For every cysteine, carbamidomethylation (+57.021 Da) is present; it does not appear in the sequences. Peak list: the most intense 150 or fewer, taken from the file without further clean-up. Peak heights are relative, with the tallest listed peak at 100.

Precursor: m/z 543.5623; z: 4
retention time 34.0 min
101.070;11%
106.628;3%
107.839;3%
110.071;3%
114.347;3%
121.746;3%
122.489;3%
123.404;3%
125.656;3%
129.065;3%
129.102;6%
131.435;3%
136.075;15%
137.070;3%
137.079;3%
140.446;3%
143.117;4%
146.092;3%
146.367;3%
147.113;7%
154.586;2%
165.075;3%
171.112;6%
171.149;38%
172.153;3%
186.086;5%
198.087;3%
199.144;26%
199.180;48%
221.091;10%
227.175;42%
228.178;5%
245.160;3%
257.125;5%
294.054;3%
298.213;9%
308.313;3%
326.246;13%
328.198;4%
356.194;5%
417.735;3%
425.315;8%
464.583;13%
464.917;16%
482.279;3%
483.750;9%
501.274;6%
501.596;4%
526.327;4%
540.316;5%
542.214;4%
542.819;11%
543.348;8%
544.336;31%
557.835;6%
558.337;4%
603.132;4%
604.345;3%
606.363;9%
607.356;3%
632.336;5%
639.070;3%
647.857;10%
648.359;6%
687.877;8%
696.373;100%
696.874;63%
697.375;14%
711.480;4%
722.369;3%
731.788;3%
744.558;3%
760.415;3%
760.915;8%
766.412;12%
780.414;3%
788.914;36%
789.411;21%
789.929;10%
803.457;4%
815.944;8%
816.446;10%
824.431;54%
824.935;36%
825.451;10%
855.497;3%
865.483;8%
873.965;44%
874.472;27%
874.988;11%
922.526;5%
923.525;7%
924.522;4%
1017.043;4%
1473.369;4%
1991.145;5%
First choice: LIVVVAGQPSEVRSSQFARK
Conf.: 90%
Monoisotopic mass: 2170.2222 Da
Precursor error: -1.0 ppm
Explained intensity: 65%
Bond coverage: 7 of 19
From protein: Neurobeachin-like protein 2 (NBEAL2, Q6ZNJ1)
Residues: 2711-2730
Fragment assignments: 696.37 is y12^2 | 696.87 is y12^2 M+1 | 824.43 is y15^2 | 199.18 is a2 | 873.97 is y16^2 | 227.18 is b2 | 171.15 is VV-CO internal | 824.94 is y15^2 M+1 | 788.91 is y14^2 | 874.47 is y16^2 M+1 | 199.14 is VV internal | 789.41 is y14^2 M+1 | 464.92 is y12^3 M+1 | 697.38 is y12^2 M+2 | 464.58 is y12^3 | 326.25 is b3 | 101.07 is imm. Q | 298.21 is VVV internal | 425.32 is b4 | 147.11 is y1 | 129.10 is y1-H2O | 171.11 is VA internal | 257.13 is AGQ internal | 228.18 is b2 M+1 | 186.09 is GQ internal | 356.19 is VAGQ internal | 143.12 is VA-CO internal | 172.15 is VV-CO internal M+1 | 129.07 is AG internal

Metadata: The sample was taken from Homo sapiens. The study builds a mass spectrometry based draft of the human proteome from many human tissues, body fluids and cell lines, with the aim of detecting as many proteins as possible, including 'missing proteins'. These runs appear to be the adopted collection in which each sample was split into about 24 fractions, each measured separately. enzyme=trypsin. The fragments were produced by HCD.